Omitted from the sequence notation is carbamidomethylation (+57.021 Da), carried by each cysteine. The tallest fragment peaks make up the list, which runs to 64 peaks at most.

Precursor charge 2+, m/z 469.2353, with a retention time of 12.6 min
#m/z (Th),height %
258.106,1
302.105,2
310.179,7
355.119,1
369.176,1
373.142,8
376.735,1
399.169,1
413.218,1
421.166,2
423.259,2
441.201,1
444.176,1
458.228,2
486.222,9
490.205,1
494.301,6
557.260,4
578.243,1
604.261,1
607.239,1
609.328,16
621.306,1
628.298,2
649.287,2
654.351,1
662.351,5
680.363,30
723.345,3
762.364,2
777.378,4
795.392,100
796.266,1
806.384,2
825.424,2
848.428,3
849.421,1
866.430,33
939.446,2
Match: AADADALYK (99%)
Mods: none | Elemental formula: C41H64N10O15 | Monoisotopic mass: 936.4553 Da | Error: +0.8 ppm | Explained intensity: 79% | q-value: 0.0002 | Measured neutral mass: 936.456 Da | Peptide ends: one end was not made by the enzyme | Order taken from the database: Y8-K9
Interpreted peaks:
b3 258.106
y2 310.179
y3 423.259
b5 444.176
y4 494.301
y5 609.328
b7 628.298
y6-H2O 662.351
y6 680.363
y7-H2O 777.378
y7 795.392
y8-H2O 848.428
y8 866.430

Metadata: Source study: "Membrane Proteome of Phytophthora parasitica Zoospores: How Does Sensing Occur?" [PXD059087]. Species sampled: Phytophthora nicotianae. Experimental condition: material: zoospore flagella membrane fraction; time: zoospore stage; medium: V8 liquid medium, then 2% water agar for 7 days, zoospores released in water; extract: membrane-enriched (Mem-PER), SDS-PAGE gel band in-gel tryptic digest. The digestion used trypsin. Tandem mass spectra were obtained on timsTOF Pro.